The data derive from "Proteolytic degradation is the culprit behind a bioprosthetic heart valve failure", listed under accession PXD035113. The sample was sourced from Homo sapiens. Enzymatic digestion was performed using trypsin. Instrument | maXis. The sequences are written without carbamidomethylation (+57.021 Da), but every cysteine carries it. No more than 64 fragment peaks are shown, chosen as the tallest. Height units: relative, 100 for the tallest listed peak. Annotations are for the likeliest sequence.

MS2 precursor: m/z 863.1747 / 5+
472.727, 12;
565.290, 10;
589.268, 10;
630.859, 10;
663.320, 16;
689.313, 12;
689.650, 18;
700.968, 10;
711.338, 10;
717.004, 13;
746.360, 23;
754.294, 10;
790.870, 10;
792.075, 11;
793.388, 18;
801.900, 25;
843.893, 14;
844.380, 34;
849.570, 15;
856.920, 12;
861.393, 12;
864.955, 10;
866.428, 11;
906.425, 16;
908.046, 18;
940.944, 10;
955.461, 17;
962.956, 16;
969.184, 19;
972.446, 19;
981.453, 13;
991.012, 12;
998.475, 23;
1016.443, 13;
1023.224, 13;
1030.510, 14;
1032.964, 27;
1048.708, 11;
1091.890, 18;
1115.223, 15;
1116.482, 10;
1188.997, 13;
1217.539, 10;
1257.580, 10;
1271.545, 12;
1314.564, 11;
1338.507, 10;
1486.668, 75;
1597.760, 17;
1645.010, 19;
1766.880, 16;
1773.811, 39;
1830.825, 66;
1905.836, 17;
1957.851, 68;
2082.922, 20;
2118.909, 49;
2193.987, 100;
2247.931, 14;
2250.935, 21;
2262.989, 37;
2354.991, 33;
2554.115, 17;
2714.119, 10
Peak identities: b17 = 2193.99, y18 = 2118.91, b16++ = 1032.96, y16-H2O++ = 906.43, b5 = 663.32, y19 = 2247.93, y20++ = 1189.00, b22 = 2714.12, y13-H2O++ = 790.87
Match: GKQYWEYQFQHQPSQEECEGSSLSAVFEHFAM[Oxidation]M[Oxidation]QR [tentative, 45%]